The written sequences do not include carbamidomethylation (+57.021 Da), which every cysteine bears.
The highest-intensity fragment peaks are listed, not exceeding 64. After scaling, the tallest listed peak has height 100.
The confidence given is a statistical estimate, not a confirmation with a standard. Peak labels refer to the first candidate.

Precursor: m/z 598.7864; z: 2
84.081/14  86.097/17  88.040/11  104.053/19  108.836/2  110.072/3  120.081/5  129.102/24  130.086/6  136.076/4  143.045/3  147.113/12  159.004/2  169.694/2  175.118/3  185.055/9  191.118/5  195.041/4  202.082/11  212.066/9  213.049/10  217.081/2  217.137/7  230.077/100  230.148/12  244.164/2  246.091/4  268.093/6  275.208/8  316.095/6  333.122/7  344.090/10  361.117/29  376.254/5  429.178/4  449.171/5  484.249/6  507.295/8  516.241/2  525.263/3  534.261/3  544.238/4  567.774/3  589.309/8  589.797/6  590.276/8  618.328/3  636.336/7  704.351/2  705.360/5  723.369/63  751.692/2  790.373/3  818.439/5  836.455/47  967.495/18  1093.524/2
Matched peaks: y1 147.11, y2 275.21, y3 376.25, y4 507.30, y5 636.34, y6 723.37, y7 836.46, y8 967.50, y8^2 484.25, b2 230.08, b3 361.12, y1-H2O 129.10, y1-NH3 130.09, y5-H2O 618.33, y6-H2O 705.36, y7-H2O 818.44, b2-H2O 212.07, b2-NH3 213.05, b3-NH3 344.09, a1 88.04, a2 202.08, a3 333.12, p-NH3^2 590.28, int(SE) 217.08, int(TK) 230.15, int(NM) 246.09, int(SEMT) 449.17, imm K-NH3 84.08, imm L/I 86.10, imm M 104.05
Putative peptide: DNMLSEMTKK - firm
Modified residues: none; Elemental formula: C48H85N13O18S2; Matched intensity: 82%; Bond coverage: 8 of 9; Protein: Glycerol-3-phosphate dehydrogenase (BATR1942_02250, A0ABM5LUL1); Position in protein: 11-20; Neutral mass: 1195.558 Da; Order taken from the database: D1-N2

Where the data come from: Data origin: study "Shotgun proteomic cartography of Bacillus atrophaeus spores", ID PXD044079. Biological source: Bacillus atrophaeus ATCC 9372. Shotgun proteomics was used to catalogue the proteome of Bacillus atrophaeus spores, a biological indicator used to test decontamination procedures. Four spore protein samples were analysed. Experimental condition: strain: ATCC 9372; material: spores; extract: SDS-PAGE single band, trypsin digest. The protease here was trypsin. Data acquired on Q Exactive HF.